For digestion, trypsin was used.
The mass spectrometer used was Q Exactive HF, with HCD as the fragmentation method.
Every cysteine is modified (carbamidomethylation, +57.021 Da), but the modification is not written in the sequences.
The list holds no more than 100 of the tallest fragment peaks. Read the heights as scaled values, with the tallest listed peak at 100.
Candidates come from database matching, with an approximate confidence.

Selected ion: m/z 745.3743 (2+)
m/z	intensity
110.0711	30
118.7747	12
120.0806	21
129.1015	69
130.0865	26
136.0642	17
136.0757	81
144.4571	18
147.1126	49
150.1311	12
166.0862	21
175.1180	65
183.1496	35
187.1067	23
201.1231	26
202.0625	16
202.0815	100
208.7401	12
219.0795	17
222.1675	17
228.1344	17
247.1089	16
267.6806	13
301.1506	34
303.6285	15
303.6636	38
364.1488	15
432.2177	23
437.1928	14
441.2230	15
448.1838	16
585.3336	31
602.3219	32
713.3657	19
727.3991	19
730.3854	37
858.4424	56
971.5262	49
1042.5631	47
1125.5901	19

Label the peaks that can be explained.
175.12  y1
202.08  b2
301.15  b3
432.22  y3
448.18  b4
602.32  y5
713.37  y6-NH3
730.39  y6
858.44  y7
971.53  y8
1042.56  y9

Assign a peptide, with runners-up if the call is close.
1. SNVM[Oxidation]ALQQGIQER (prob. 99%)

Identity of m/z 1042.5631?
mz=1042.5631; ion=y9; description=the last 9 residues (ALQQGIQER), charge 1+

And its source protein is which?
Centrosomal protein of 290 kDa (CEP290, O15078, Homo sapiens), residues 348 to 360.

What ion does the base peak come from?
That peak, m/z 202.0815, is b2: the first 2 residues (SN), charge 1+.

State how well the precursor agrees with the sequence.
Using the theoretical m/z of 745.3750, one obtains an error of -1.0 ppm.